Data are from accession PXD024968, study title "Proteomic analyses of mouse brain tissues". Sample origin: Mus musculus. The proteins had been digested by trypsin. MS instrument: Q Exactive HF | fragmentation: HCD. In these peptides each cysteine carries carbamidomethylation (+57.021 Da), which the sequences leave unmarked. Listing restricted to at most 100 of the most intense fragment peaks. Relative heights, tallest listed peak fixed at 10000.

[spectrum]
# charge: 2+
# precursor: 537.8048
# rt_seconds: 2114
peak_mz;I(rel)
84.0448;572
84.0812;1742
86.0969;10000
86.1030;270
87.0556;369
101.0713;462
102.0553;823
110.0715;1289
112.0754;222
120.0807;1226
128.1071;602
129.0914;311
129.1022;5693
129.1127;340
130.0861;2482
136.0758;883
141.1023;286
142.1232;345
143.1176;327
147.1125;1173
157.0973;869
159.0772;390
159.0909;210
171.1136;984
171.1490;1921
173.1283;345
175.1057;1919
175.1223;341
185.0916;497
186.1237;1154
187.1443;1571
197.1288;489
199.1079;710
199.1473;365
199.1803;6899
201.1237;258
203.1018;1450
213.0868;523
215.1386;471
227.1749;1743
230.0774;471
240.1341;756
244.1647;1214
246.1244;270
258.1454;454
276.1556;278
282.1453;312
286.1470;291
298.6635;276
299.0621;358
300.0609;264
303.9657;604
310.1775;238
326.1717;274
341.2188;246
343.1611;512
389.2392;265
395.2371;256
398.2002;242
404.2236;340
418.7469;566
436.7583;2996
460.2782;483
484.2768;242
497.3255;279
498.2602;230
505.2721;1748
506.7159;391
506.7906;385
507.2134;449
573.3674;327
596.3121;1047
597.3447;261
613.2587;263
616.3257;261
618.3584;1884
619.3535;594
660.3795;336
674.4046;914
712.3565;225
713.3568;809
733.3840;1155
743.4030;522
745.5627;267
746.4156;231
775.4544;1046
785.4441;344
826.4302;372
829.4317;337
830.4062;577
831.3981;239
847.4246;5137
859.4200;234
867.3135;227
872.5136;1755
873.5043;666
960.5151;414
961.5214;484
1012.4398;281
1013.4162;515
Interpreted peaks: 147.1125 y1 +K, 276.1556 y2 +E, 389.2392 y3 +L, 460.2782 y4 +A, 573.3674 y5 +L, 674.4046 y6 +T, 775.4544 y7 +T, 872.5136 y8 +P, 436.7583 y8++, 203.1018 b2 +TT, 129.1022 y1-H2O, 130.0861 y1-NH3, 258.1454 y2-H2O, 185.0916 b2-H2O, 282.1453 b3-H2O, 175.1057 a2, 484.2768 int PTTLA, 84.0448 immonium E-H2O, 84.0812 immonium K-NH3, 86.0969 immonium L/I, 102.0553 immonium E
Assignment: TTPTTLALEK [firm]
Modifications: none
Elemental formula: C47H83N11O17
Precursor mass error: -1.7 ppm
Intensity explained: 39%
Organism: Mus musculus
Residues the ladder does not order: none
Probable co-eluting peptide: LINDLTTQR (2+), giving 227.1749 b2, 341.2188 b3, 404.2236 y3, 505.2721 y4, 618.3584 y5, 733.3840 y6, 847.4246 y7, 960.5151 y8